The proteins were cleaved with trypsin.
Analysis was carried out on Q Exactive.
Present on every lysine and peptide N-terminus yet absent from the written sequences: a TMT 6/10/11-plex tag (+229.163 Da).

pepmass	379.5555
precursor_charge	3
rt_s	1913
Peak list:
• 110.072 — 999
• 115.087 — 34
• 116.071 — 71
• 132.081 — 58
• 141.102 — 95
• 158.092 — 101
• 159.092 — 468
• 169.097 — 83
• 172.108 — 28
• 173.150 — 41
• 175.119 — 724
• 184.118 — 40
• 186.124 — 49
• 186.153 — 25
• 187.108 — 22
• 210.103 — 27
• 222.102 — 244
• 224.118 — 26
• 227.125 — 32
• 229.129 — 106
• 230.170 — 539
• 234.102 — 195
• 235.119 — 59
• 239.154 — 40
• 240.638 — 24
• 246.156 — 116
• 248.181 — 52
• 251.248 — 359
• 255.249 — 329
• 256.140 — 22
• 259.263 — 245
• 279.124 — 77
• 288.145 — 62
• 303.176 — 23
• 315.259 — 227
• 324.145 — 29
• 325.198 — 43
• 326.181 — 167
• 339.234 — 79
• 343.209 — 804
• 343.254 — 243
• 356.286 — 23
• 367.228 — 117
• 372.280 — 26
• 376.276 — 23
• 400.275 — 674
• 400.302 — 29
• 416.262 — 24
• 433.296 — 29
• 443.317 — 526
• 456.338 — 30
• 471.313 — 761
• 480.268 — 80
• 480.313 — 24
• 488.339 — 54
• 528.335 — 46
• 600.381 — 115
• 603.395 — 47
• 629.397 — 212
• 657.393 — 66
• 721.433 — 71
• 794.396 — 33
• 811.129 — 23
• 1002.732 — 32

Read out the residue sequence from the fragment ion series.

From precursor m/z 379.5555 and charge 3+, the neutral mass comes to 1135.645 Da.

Starting from water plus a proton (19.018), the y series reads from the C-terminus:
y1 175.119: +156.101 = R
y2 246.156: +71.037 = A
y3 343.209: +97.053 = P
y4 480.268: +137.059 = H
Remainder from the last y ion to MH+: 656.38 = a gap of unknown composition

b series, read from the N-terminus, starting from a proton (1.007):
b1 343.254: +342.247 = L/I with the terminal +229.16
b2 400.275: +57.021 = G
b3 471.313: +71.038 = A
b4 657.393: +186.080 = W

The matched sequence, IGAWHPAR, has a theoretical mass of 1135.645 Da. The ladders do not distinguish L from I.

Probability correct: 99%
Explained peaks: imm H = 110.072, internal PA-CO = 141.102, y1-NH3 = 158.092, imm W = 159.092, internal PA = 169.097, y3++ = 172.108, y1 = 175.119, y2-NH3 = 229.129, tag ion = 230.170, internal HP = 235.119, y4++ = 240.638, y2 = 246.156, a1 = 315.259, internal WH = 324.145, y3-H2O = 325.198, y3-NH3 = 326.181, y3 = 343.209, b1 = 343.254, a2 = 372.280, b2 = 400.275, a3 = 443.317, b3 = 471.313, y4 = 480.268, a4 = 629.397, b4 = 657.393